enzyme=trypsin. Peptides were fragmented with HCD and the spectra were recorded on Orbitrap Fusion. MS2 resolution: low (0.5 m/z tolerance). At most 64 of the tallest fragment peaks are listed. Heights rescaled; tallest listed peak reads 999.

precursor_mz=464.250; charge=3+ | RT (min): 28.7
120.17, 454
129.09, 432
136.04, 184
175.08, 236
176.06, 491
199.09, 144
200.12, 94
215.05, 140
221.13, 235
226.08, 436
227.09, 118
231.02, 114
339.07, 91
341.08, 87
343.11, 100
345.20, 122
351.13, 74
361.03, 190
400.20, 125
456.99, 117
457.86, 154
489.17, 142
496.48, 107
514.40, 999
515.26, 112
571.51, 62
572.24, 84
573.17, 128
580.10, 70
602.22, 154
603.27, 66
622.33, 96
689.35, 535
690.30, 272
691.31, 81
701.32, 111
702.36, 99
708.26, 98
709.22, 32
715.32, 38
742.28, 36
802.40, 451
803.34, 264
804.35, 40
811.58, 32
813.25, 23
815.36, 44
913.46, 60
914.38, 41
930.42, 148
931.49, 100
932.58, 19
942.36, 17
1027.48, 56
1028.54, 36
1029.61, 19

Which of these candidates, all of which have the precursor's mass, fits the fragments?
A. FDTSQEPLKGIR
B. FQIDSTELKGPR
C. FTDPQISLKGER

Selected: C, FTDPQISLKGER. The b and y ion matches total 6 for A, 3 for B and 13 for C.

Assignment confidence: 99%
Identified fragments: y1 +R (175.08), y3 +GE (361.03), y4 +K (489.17), y5 +L (602.22), y6 +S (689.35), y6(2+) (345.20), y7 +I (802.40), y8 +Q (930.42), y9 +P (1027.48), y9(2+) (514.40), y11(2+) +TD (622.33), y8-NH3 (913.46), a2 (221.13), b2-H2O or b4(2+) (231.02), imm F (120.17), y5+i (603.27), y6+i (690.30), y7+i (803.34), y8-NH3+i (914.38), y8+i (931.49), y9+i (1028.54)